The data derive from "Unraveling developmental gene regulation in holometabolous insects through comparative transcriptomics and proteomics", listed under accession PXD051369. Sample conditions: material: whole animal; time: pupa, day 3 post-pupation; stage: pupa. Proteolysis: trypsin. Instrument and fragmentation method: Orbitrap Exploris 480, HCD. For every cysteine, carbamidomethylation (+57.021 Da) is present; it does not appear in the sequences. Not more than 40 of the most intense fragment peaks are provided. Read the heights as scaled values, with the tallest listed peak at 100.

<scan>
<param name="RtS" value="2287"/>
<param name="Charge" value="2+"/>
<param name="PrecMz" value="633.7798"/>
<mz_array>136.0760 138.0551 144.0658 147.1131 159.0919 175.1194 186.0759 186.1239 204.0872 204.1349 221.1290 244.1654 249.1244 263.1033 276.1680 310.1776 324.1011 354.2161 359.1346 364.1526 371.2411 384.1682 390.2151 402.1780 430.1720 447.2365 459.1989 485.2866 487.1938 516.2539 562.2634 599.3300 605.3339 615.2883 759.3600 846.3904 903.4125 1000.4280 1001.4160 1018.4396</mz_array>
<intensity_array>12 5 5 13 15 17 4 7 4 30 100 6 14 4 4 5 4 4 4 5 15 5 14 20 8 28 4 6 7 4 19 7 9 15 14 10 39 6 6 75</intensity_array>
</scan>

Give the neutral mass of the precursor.
Computed: 1265.545 Da. Method: (m/z − 1.00728) × 2.

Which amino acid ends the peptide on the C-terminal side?
R, arginine.

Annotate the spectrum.
175.12 [y1 +R], 371.24 [y3 +PV], 485.29 [y4 +N], 599.33 [y5 +N], 759.36 [y6 +C], 846.39 [y7 +S], 903.41 [y8 +G], 1018.44 [y9 +D], 249.12 [b2 +TF], 364.15 [b3 +D], 354.22 [y3-17], 1000.43 [y9-18], 1001.42 [y9-17], 221.13 [a2], 263.10 [int(FD)]

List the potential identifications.
- TFDGSCNNPVR (near certain)